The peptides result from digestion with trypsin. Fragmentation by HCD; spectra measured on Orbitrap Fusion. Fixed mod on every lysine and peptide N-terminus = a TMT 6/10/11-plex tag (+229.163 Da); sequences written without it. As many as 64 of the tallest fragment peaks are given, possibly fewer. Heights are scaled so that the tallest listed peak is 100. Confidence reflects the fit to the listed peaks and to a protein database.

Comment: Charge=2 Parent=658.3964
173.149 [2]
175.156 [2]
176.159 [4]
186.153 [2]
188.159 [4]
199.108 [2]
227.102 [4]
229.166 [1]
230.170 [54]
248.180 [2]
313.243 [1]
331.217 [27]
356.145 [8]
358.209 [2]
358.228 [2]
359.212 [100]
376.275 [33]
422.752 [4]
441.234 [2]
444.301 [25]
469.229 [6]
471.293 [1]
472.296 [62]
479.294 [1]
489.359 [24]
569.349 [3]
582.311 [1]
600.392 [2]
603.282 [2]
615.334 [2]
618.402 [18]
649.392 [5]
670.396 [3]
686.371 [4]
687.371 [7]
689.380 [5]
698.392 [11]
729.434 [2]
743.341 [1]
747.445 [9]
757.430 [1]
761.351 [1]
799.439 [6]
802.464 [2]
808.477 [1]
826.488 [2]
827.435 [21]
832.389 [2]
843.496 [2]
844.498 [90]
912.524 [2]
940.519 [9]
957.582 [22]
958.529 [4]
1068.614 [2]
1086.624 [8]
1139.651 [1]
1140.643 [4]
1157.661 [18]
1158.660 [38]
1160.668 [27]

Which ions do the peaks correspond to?
b1 359.21
y5 844.50
b2 472.30
whole tag 230.17
y1 376.28
a1 331.22
a2 444.30
y2 489.36
y6 957.58
b5 827.44
y3 618.40
b4 698.39
y4 747.45
b6 940.52
int(PEE) 356.15
a5 799.44
int(LPEE) 469.23
prec-18^2 649.39
int(PE) 227.10
y5^2 422.75
a4 670.40
b3 569.35
y3-18 600.39
y5-18 826.49
a6 912.52
y4-18 729.43
int(PE-28) 199.11
y6^2 479.29

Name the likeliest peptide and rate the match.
{"ELPEELK": "high"}

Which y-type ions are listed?
y1, y2, y3, y4, y5 and y6.

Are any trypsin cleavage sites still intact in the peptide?
Zero.